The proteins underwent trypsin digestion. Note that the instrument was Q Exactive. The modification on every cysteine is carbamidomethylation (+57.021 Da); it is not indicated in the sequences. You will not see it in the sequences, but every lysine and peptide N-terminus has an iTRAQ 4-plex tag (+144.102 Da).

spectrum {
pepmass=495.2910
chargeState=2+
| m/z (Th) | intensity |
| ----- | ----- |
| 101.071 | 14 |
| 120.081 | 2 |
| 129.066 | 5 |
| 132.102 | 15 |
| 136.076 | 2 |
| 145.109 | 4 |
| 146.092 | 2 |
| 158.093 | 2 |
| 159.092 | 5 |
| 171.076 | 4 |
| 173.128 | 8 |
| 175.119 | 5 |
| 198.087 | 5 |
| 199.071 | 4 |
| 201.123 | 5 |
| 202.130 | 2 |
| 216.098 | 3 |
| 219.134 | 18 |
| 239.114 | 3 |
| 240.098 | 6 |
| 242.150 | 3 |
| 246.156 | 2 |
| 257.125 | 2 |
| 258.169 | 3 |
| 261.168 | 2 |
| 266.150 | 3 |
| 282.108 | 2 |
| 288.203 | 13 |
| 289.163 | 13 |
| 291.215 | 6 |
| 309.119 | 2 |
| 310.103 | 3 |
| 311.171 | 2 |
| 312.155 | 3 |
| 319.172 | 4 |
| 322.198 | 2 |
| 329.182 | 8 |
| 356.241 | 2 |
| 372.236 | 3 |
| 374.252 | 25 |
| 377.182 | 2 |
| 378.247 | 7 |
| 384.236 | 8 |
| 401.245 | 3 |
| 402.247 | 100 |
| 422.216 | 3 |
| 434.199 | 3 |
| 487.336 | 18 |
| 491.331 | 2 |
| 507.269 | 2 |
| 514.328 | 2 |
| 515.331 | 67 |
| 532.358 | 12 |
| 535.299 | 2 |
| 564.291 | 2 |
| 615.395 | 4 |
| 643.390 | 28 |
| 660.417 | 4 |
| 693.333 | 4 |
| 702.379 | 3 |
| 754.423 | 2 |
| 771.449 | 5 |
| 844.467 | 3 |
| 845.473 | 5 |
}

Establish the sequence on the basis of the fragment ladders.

Precursor m/z = 495.2910, charge = 2+, neutral mass = 988.567 Da.

b ladder from the N-terminus, baseline proton = 1.007:
b1 202.130: +201.123 = G with the terminal +144.10
b2 289.163: +87.033 = S
b3 402.247: +113.084 = L/I
b4 515.331: +113.084 = L/I
b5 643.390: +128.059 = Q
b6 771.449: +128.059 = Q
(MH+ - H2O) less the final b ion: 200.12 = tentatively L/I + S, or T + V, order unknown

These singly charged ions give only part of the sequence: GSLLQQ(200.12 Da). Leu and Ile weigh the same, so both are written L.

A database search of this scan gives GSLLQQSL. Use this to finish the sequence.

200.12 Da is SL, whose residues add up to 200.116.
The peptide's calculated mass is 988.567 Da.

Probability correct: 99%
Assignments: 101.071 (immonium Q), 132.102 (y1), 145.109 (tag ion), 198.087 (internal QS-H2O), 201.123 (y2-H2O), 202.130 (b1), 216.098 (internal QS), 219.134 (y2), 242.150 (internal LQ), 257.125 (internal QQ), 261.168 (a2), 289.163 (b2), 329.182 (y3-H2O), 374.252 (a3), 384.236 (b3-H2O), 402.247 (b3), 487.336 (a4), 515.331 (b4), 615.395 (a5), 643.390 (b5), 754.423 (b6-NH3), 771.449 (b6)